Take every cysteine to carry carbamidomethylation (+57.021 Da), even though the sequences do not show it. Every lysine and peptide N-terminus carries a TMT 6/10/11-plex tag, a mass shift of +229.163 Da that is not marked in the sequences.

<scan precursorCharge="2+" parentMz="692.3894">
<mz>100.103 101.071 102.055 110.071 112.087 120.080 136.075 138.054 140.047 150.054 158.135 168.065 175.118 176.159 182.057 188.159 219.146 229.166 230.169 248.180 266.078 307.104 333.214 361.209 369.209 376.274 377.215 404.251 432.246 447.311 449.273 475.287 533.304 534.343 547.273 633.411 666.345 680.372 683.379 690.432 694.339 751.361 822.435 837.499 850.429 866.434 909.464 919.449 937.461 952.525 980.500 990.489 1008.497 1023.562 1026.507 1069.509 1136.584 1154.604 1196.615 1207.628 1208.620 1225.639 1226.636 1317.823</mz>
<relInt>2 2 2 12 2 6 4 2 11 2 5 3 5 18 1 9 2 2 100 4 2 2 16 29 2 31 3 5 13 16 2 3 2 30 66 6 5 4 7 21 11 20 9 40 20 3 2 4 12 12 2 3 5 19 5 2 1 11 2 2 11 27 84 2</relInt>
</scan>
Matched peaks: {"y1": 376.27, "y2": 447.31, "y3": 534.34, "y4": 633.41, "y5": 690.43, "y6": 837.50, "y7": 952.53, "y8": 1023.56, "b1": 361.21, "b2": 432.25, "b3": 547.27, "b4": 694.34, "b5": 751.36, "b6": 850.43, "b7": 937.46, "b8": 1008.50, "b7-H2O": 919.45, "b8-H2O": 990.49, "a1": 333.21, "a2": 404.25, "a4": 666.35, "a6": 822.44, "a7": 909.46, "a8": 980.50, "p-H2O^2": 683.38, "imm(F)": 120.08, "intact tag": 230.17}
Sequence: MADFGVSAK - 0.99
Mods: only the fixed ones | Molecular formula: C56[13C]8H104N12[15N]2O17S | Theoretical neutral mass: 1382.7634 Da | Precursor mass error: +0.6 ppm | Backbone bonds with an ion: 8 of 8 | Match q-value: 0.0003 | Species: Nematostella vectensis | Observed mass: 1382.764 Da

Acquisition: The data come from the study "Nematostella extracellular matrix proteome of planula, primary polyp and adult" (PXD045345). Source species: Nematostella vectensis. Mesoglea decellularized with N-lauryl-sarcosinate and water washes; proteins solubilized in 1 M DTT at 90 °C, TCA precipitated, SP3 trypsin digestion, TMT10plex labelling pooled as TMT9plex, offline high pH RP fractionation, LC-MS/MS on Q Exactive. The proteins underwent trypsin digestion. Measured on Q Exactive.